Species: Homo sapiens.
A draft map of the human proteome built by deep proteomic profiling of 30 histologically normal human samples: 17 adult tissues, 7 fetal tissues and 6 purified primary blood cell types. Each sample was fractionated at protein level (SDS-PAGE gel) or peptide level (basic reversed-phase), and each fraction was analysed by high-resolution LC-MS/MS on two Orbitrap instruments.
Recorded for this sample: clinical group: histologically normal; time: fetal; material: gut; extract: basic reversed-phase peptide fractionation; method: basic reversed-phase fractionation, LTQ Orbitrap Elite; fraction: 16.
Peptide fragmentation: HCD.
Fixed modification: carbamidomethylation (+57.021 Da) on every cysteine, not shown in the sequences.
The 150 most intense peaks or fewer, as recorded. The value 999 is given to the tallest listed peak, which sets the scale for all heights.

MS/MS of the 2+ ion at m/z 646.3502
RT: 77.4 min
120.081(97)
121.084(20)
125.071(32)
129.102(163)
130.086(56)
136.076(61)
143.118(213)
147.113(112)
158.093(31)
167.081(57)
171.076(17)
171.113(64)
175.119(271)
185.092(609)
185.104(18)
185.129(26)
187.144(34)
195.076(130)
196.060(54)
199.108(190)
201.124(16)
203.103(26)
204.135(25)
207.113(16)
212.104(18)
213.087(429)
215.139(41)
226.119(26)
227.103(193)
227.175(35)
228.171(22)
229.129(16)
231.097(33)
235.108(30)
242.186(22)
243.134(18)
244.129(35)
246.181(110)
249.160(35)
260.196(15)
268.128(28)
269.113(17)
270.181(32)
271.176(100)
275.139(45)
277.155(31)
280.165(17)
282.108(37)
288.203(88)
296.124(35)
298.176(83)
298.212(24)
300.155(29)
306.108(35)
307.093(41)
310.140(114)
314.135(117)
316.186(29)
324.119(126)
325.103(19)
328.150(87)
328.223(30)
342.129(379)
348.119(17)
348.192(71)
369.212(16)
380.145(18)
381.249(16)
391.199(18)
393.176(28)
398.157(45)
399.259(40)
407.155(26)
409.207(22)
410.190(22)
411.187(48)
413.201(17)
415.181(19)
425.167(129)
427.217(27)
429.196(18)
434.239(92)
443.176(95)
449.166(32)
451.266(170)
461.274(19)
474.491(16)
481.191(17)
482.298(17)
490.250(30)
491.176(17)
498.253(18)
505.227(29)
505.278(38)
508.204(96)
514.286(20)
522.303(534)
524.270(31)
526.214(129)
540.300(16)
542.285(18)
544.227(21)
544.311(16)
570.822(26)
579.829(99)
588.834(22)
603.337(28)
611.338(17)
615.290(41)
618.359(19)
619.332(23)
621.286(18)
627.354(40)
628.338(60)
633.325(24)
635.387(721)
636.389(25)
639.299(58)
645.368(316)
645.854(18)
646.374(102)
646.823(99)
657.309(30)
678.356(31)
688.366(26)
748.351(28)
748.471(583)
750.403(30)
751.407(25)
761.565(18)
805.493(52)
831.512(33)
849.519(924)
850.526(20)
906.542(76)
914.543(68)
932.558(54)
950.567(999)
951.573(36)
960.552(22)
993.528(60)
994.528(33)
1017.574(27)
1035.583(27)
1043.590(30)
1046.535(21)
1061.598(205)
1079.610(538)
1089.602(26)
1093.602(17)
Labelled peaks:
mz,ion
175.12,y1 +R
288.20,y2 +L
451.27,y3 +Y
522.30,y4 +A
635.39,y5 +L
748.47,y6 +L
849.52,y7 +T
950.57,y8 +T
1079.61,y9 +E
588.83,y10(2+) +P
213.09,b2 +DP
342.13,b3 +E
443.18,b4 +T
544.23,b5 +T
657.31,b6 +L
158.09,y1-NH3
271.18,y2-NH3
434.24,y3-NH3
505.28,y4-NH3
618.36,y5-NH3
831.51,y7-H2O
932.56,y8-H2O
1061.60,y9-H2O
579.83,y10-H2O(2+)
195.08,b2-H2O
324.12,b3-H2O
425.17,b4-H2O
526.21,b5-H2O
639.30,b6-H2O
185.09,a2
314.14,a3
415.18,a4
185.13,int(LA)
187.14,int(TL-CO)
199.11,int(PE-CO)
203.10,int(TT)
207.11,int(AY-CO)
215.14,int(TL)
227.10,int(PE)
227.18,int(LL)
231.10,int(ET)
235.11,int(AY)
249.16,int(YL-CO)
277.16,int(YL)
298.18,int(TTL-H2O)
298.21,int(LLA)
310.14,int(PET-H2O)
316.19,int(TTL)
328.15,int(PET)
328.22,int(TLL)
348.19,int(LAY)
399.26,int(TLLA)
429.20,int(PETT)
461.27,int(LLAY)
542.29,int(PETTL)
136.08,imm. Y
636.39,y5 M+1
850.53,y7 M+1
951.57,y8 M+1
Best match: DPETTLLAYLR (confidence 0.99)
Mods: none | Elemental formula: C58H94N14O19 | Precursor mass error: +3.0 ppm | Bonds covered: 10 of 10 | Protein match: Xanthine dehydrogenase/oxidase (XDH, P47989) | Residues the ladder does not order: none